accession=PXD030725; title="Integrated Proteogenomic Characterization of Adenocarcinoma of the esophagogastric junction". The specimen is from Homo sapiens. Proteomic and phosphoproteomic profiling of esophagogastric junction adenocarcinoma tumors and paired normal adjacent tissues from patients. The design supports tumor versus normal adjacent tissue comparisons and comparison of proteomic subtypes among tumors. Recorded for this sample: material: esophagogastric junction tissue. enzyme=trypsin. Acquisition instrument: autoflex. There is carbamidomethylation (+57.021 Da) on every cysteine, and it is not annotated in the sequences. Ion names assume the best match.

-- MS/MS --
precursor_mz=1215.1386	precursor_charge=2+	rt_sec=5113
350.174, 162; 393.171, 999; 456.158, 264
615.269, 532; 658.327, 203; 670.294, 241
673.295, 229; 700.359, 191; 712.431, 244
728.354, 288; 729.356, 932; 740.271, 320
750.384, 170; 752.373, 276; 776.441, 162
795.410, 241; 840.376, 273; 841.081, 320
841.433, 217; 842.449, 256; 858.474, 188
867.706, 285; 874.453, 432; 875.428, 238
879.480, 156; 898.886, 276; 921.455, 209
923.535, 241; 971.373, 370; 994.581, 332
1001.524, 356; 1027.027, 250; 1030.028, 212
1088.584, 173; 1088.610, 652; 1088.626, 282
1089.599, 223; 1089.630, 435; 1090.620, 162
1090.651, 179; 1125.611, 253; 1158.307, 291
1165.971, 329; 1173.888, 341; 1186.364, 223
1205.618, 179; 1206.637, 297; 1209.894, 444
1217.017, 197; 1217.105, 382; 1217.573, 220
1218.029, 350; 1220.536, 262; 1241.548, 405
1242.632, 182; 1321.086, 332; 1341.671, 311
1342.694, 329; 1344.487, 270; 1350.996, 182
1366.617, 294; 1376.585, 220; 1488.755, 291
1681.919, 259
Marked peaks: {"393.171": "y4", "750.384": "y7", "1088.610": "y10", "615.269": "b5", "728.354": "b6", "841.433": "b7", "1341.671": "b12", "842.449": "y16-18(2+)", "700.359": "a6", "1206.637": "precursor-17(2+)"}
Candidate sequences:
#1 IGEWELIQESGVPLKPLFGPGY, 45%
Precursor neutral mass: 2428.263 Da